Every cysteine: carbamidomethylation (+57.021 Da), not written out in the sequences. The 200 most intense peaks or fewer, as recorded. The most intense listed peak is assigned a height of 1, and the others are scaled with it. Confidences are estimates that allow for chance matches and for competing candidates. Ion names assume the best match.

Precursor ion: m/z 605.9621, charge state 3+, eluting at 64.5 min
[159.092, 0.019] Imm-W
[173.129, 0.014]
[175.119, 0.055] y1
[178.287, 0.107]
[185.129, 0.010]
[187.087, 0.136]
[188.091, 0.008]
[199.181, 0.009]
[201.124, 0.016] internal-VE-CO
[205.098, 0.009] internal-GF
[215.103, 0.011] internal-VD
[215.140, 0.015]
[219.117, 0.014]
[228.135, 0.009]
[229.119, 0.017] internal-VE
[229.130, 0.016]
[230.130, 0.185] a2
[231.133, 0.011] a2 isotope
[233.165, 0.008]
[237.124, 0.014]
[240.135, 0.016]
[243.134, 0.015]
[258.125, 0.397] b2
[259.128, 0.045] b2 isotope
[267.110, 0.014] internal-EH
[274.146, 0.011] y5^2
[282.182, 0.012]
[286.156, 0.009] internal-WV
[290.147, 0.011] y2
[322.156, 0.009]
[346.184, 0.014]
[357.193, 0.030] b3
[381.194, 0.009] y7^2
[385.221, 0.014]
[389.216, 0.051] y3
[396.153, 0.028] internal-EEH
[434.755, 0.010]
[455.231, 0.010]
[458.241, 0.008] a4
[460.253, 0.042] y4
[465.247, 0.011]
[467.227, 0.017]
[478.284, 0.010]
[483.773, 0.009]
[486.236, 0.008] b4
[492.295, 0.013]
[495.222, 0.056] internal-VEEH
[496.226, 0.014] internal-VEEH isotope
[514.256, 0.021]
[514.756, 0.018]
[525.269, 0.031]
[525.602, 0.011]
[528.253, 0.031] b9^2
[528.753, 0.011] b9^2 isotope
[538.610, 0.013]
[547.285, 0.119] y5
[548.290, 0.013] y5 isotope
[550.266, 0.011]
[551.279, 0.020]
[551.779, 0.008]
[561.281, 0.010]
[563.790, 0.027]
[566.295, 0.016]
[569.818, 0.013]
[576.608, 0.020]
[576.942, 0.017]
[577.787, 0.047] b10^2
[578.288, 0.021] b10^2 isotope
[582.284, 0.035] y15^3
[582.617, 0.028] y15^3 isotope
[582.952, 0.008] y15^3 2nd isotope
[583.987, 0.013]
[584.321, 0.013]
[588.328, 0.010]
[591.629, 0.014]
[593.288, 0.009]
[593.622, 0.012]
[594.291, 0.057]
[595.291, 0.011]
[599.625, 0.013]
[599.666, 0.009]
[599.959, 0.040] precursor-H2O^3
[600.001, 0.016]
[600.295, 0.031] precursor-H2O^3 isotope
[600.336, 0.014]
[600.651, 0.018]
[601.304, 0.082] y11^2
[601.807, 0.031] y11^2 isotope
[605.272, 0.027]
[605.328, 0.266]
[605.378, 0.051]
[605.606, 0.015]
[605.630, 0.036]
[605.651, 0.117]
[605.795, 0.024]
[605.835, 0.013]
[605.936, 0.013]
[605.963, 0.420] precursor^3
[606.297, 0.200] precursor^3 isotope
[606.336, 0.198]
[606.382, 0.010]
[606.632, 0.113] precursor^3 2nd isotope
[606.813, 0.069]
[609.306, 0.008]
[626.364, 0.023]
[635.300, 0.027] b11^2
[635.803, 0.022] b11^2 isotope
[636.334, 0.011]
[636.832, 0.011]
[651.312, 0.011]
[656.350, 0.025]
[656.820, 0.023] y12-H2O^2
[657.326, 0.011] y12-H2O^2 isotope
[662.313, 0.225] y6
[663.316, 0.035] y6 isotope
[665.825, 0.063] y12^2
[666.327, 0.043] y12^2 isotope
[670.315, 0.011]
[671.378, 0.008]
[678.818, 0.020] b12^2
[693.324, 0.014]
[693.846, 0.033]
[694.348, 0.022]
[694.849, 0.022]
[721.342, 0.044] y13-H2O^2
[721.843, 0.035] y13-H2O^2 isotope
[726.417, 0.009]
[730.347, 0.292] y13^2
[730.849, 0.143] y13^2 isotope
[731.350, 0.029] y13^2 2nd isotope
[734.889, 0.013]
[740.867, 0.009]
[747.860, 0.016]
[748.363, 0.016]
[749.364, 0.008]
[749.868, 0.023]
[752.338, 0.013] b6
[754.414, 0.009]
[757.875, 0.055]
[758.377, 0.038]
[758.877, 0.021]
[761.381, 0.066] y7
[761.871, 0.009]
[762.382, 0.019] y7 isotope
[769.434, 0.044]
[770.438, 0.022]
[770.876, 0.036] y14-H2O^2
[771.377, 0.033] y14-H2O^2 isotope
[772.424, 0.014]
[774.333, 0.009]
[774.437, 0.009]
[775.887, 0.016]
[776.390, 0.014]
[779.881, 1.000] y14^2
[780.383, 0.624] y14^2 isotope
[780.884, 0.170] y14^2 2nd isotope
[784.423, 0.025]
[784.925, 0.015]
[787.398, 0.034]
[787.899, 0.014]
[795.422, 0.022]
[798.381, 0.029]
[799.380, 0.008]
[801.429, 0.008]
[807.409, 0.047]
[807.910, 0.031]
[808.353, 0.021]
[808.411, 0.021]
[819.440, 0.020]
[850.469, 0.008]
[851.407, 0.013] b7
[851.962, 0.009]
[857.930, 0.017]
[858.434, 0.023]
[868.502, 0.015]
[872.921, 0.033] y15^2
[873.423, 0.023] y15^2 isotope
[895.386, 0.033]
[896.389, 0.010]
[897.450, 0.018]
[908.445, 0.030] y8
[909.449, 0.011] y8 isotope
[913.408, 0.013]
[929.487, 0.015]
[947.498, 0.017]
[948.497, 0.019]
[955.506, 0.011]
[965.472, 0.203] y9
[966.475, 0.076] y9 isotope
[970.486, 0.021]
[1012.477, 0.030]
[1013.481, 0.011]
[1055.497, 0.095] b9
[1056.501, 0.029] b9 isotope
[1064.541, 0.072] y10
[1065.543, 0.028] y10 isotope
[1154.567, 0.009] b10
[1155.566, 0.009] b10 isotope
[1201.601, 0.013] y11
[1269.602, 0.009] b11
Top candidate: AWVEEHVGFVDSAVDR
ID confidence: almost certain, 99%
Monoisotopic mass: 1814.8588 Da | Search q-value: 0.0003 | Protein: Mannitol-1-phosphate 5-dehydrogenase (mtlD, Q8XDG9) | Order taken from the database: none

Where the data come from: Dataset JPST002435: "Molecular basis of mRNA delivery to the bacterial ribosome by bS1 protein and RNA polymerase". Organism(s): Escherichia coli. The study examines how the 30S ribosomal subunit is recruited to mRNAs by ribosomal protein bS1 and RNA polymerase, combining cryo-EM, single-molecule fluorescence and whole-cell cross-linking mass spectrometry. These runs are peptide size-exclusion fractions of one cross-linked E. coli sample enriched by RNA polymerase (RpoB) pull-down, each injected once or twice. Conditions of this sample: fraction: peptide SEC fraction 10. Digestion was done with trypsin. Mass spectrometer Orbitrap Fusion Lumos, fragmentation HCD.